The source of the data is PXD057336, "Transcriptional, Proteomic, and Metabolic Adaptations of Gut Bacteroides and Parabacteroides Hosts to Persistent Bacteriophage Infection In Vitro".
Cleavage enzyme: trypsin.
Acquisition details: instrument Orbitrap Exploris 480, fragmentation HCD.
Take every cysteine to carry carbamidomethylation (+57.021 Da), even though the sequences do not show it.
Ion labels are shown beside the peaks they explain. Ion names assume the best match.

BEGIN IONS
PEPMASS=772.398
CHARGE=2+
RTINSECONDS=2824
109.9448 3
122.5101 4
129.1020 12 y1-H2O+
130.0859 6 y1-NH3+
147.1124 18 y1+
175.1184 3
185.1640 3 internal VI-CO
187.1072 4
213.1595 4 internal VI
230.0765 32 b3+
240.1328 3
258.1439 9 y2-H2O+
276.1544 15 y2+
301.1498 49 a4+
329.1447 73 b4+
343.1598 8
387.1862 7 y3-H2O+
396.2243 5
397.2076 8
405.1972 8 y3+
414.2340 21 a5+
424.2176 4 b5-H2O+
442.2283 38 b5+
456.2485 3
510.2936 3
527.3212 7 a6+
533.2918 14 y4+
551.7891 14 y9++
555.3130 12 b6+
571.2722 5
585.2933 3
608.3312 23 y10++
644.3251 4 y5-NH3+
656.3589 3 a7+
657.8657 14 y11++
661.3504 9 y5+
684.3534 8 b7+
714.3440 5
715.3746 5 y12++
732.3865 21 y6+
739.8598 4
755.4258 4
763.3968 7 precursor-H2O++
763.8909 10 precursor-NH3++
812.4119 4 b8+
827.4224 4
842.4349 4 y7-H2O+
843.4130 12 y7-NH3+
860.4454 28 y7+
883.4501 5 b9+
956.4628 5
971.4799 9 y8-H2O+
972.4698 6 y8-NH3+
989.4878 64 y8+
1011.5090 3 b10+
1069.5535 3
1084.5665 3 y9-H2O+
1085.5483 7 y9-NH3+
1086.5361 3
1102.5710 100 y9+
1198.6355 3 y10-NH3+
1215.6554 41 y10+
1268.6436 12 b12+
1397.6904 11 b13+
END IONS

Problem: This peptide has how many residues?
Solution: Peptide length = 14 residues.

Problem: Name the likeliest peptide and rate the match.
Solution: GGDVILEQAQKEEK (confidence 0.99)

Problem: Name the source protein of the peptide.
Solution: Protein-export membrane protein SecG (DW712_02755, A0A414LHT4, Bacteroides intestinalis), residues 79 to 92 (other genes whose proteins hold it: 2).

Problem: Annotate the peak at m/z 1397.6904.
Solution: m/z 1397.6904 is b13+: the first 13 residues (GGDVILEQAQKEE), charge 1+.

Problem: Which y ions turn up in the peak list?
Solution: y1, y2, y3, y4, y5, y6, y7, y8, y9, y10, y11 and y12.